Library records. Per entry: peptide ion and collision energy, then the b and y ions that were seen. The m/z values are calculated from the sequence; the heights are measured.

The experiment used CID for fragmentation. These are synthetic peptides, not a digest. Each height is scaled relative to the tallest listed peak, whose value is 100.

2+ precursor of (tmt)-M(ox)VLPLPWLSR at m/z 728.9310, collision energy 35
```
589.358 40 <b3>
799.495 40 <b5>
868.504 100 <y7>
981.588 40 <y8>
1080.656 40 <y9>
```

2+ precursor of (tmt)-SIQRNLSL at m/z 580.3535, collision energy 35
```
219.134 12 <y2>
317.202 16 <b1>
357.727 42 <b4^2+>
365.714 1 <y6^2+>
414.748 51 <b5^2+>
422.256 1 <y7^2+>
430.286 19 <b2>
446.261 2 <y4>
471.290 52 <b6^2+>
514.806 100 <b7^2+>
558.345 47 <b3>
602.362 10 <y5>
714.446 7 <b4>
730.421 18 <y6>
828.489 4 <b5>
843.505 26 <y7>
941.573 6 <b6>
1028.605 3 <b7>
```

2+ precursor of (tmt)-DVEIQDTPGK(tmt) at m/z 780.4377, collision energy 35
```
345.197 16 <b1>
376.276 10 <y1>
433.297 6 <y2>
444.266 10 <b2>
530.350 43 <y3>
573.308 41 <b3>
631.398 86 <y4>
686.392 21 <b4>
746.425 13 <y5>
814.451 15 <b5>
874.483 13 <y6>
929.478 100 <b6>
987.567 18 <y7>
1030.525 20 <b7>
1116.610 8 <y8>
1184.600 2 <b9>
1215.678 6 <y9>
```

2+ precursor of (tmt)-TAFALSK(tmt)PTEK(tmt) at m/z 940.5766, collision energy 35
```
331.218 5 <b1>
376.276 18 <y1>
402.255 10 <b2>
505.318 5 <y2>
530.842 5 <y5^2+>
549.323 23 <b3>
574.358 5 <y6^2+>
589.371 8 <b7^2+>
606.366 2 <y3>
620.361 34 <b4>
630.900 7 <y7^2+>
666.419 8 <y8^2+>
688.421 3 <b9^2+>
703.419 100 <y4>
733.445 30 <b5>
739.953 11 <y9^2+>
752.942 18 <b10^2+>
775.471 16 <y10^2+>
820.477 14 <b6>
1060.677 21 <y5>
1147.709 40 <y6>
1177.734 52 <b7>
1260.793 26 <y7>
1331.830 22 <y8>
1375.835 4 <b9>
1478.898 12 <y9>
1504.878 12 <b10>
1549.935 8 <y10>
```

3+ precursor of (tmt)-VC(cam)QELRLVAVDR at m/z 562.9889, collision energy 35
```
175.119 10 <y1>
230.629 3 <y4^2+>
329.239 3 <b1>
389.214 1 <y3>
414.756 1 <y7^2+>
460.251 6 <y4>
471.298 100 <y8^2+>
489.269 4 <b2>
508.281 9 <b6^2+>
535.819 2 <y9^2+>
599.849 2 <y10^2+>
614.358 5 <b8^2+>
617.328 4 <b3>
649.876 8 <b9^2+>
672.404 9 <y6>
679.864 6 <y11^2+>
699.410 9 <b10^2+>
746.370 38 <b4>
756.924 71 <b11^2+>
859.455 2 <b5>
```

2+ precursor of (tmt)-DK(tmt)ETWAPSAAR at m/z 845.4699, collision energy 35
```
345.197 4 <b1>
501.278 9 <y5>
559.816 3 <b5^2+>
572.315 6 <y6>
595.335 7 <b6^2+>
673.375 100 <y10^2+>
687.377 3 <b8^2+>
702.455 3 <b2>
722.895 4 <b9^2+>
758.394 13 <y7>
859.442 10 <y8>
932.545 1 <b4>
988.485 3 <y9>
1118.625 5 <b5>
1189.662 17 <b6>
1345.743 6 <y10>
1444.784 2 <b9>
1515.821 9 <b10>
```

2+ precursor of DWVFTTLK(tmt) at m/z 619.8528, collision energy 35
```
302.114 20 <b2>
376.276 100 <y1>
401.182 25 <b3>
419.765 1 <y5^2+>
469.300 7 <y6^2+>
489.360 61 <y2>
548.250 15 <b4>
562.339 7 <y7^2+>
590.407 33 <y3>
649.298 16 <b5>
691.455 33 <y4>
750.346 19 <b6>
838.524 52 <y5>
863.430 35 <b7>
937.592 11 <y6>
```

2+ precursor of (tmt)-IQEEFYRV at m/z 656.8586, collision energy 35
```
343.254 13 <b1>
421.706 2 <y6^2+>
471.313 9 <b2>
485.735 5 <y7^2+>
584.319 37 <y4>
598.319 100 <b7^2+>
600.355 24 <b3>
713.362 17 <y5>
729.398 32 <b4>
842.404 7 <y6>
876.466 23 <b5>
970.463 20 <y7>
1039.530 13 <b6>
```

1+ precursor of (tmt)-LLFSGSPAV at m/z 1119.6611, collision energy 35
```
343.254 4 <b1>
456.338 14 <b2>
603.407 18 <b3>
664.330 1 <y7>
690.439 15 <b4>
747.460 20 <b5>
777.414 2 <y8>
834.492 100 <b6>
931.545 2 <b7>
1002.582 27 <b8>
```

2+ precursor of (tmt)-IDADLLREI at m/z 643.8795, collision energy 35
```
343.254 36 <b1>
415.243 4 <y7^2+>
417.246 6 <y3>
458.281 68 <b2>
472.756 9 <y8^2+>
513.811 98 <b7^2+>
529.318 30 <b3>
530.330 70 <y4>
578.332 100 <b8^2+>
757.429 17 <b5>
758.441 11 <y6>
829.478 55 <y7>
870.513 15 <b6>
944.505 21 <y8>
1026.615 15 <b7>
1155.657 2 <b8>
```

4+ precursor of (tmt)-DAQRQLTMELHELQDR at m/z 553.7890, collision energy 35
```
175.119 5 <y1>
290.146 1 <y2>
345.197 6 <b1>
350.701 3 <b4^2+>
390.857 1 <y9^3+>
399.199 14 <y6^2+>
414.730 1 <b5^2+>
416.234 1 <b2>
418.204 6 <y3>
455.741 29 <y7^2+>
471.272 3 <b6^2+>
504.921 4 <y12^3+>
518.275 18 <b11^3+>
520.262 3 <y8^2+>
521.796 8 <b7^2+>
531.289 24 <y4>
544.293 7 <b3>
561.289 12 <b12^3+>
585.782 2 <y9^2+>
587.316 10 <b8^2+>
598.984 8 <b13^3+>
623.320 18 <y15^3+>
636.306 2 <y10^2+>
641.670 3 <b14^3+>
651.837 100 <b9^2+>
660.331 35 <y5>
680.012 25 <b15^3+>
692.848 3 <y11^2+>
700.394 2 <b4>
708.379 64 <b10^2+>
756.877 1 <y12^2+>
776.909 4 <b11^2+>
797.390 6 <y6>
841.430 2 <b12^2+>
```

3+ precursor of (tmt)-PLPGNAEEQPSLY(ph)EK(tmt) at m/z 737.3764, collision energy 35
```
376.276 15 <y1>
431.220 7 <y4^2+>
440.307 18 <b2>
474.736 4 <y5^2+>
505.318 11 <y2>
523.262 100 <y6^2+>
537.360 2 <b3>
587.291 12 <y7^2+>
594.381 2 <b4>
651.813 6 <y8^2+>
708.424 8 <b5>
716.334 40 <y9^2+>
748.348 18 <y3>
751.852 2 <y10^2+>
779.461 8 <b6>
808.874 2 <y11^2+>
861.432 6 <y4>
885.911 3 <y13^2+>
908.504 12 <b7>
942.453 1 <y14^2+>
948.464 7 <y5>
1037.547 11 <b8>
1045.517 24 <y6>
1165.605 50 <b9>
1173.575 1 <y7>
1349.690 1 <b11>
```